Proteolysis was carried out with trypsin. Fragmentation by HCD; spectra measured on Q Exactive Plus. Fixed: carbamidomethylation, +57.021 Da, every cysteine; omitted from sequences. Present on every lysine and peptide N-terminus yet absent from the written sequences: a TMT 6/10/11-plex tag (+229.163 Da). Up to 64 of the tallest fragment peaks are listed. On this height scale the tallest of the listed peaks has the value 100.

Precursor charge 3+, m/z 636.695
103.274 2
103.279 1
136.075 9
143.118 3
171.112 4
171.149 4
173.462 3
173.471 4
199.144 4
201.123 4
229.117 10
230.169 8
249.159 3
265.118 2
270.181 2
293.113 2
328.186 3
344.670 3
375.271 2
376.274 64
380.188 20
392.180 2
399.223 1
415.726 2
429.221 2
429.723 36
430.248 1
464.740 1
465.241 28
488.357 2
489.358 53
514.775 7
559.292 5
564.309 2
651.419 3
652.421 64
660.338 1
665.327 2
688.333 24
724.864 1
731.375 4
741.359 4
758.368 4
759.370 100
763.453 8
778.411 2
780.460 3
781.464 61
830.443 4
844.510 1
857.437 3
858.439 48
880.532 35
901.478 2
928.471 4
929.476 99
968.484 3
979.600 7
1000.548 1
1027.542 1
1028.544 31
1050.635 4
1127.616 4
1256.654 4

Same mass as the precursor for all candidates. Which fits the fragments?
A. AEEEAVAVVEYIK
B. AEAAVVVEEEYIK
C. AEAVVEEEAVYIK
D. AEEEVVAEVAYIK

Candidate A: AEEEAVAVVEYIK. b and y ions matched in the spectrum: 16 for A, 7 for B, 5 for C and 7 for D.

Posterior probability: 0.99
Identified fragments:
759.37  b5
929.48  b7
376.27  y1
652.42  y3
781.46  y4
489.36  y2
858.44  b6
880.53  y5
1028.54  b8
688.33  b4
229.12  int. VE
136.08  immonium Y
763.45  y4-18
230.17  tag ion
979.60  y6
559.29  b3
171.15  int. VV-28
731.38  a5
1256.65  b10
830.44  a6
201.12  int. VE-28
171.11  int. AV
741.36  b5-18
1050.64  y7
1127.62  b9
199.14  int. VV
143.12  int. AV-28
328.19  int. VVE
265.12  int. EY-28
270.18  int. VAV
392.18  int. VEY
293.11  int. EY
901.48  a7
660.34  a4
430.25  b2
1000.55  a8
399.22  int. AVVE